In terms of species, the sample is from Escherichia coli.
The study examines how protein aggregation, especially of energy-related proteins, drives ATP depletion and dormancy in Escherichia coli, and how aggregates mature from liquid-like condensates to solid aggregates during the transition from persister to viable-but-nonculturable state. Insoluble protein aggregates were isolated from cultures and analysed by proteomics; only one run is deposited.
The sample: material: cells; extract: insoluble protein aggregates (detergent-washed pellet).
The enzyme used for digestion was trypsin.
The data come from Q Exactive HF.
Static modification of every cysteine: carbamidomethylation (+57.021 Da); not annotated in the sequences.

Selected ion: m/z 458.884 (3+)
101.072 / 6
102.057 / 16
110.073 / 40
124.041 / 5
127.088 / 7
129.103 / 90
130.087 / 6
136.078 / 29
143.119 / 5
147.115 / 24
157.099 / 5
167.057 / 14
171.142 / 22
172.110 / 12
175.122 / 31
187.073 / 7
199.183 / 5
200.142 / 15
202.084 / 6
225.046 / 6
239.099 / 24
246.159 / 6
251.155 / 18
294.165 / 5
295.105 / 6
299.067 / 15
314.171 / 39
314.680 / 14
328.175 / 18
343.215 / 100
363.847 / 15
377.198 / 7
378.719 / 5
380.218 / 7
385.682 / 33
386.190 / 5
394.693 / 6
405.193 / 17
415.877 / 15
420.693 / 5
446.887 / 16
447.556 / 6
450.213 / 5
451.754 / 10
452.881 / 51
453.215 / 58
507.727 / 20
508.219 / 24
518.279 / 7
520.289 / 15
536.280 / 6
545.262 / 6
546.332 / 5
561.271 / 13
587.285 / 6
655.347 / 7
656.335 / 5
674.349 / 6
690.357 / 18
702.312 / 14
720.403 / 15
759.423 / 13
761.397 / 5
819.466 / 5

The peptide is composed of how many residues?
Length: 12 residues.

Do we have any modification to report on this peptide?
Modifications to report: none.

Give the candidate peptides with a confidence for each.
EGVHLHDEDPAR (confidence 99%)

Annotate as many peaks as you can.
102.06	a1
110.07	immonium H
129.10	GV-28 internal
157.10	GV internal
172.11	y3(2+)
175.12	y1
187.07	b2
246.16	y2
251.16	HL internal
328.18	b6-18(2+)
343.22	y3
363.85	y9(3+)
394.69	b7(2+)
405.19	b4-18
415.88	y11(3+)
450.21	b8-18(2+)
452.88	p-18(3+)
453.22	p-17(3+)
507.73	b9-18(2+)
518.28	b5-18
545.26	y9(2+)
587.29	y5
702.31	y6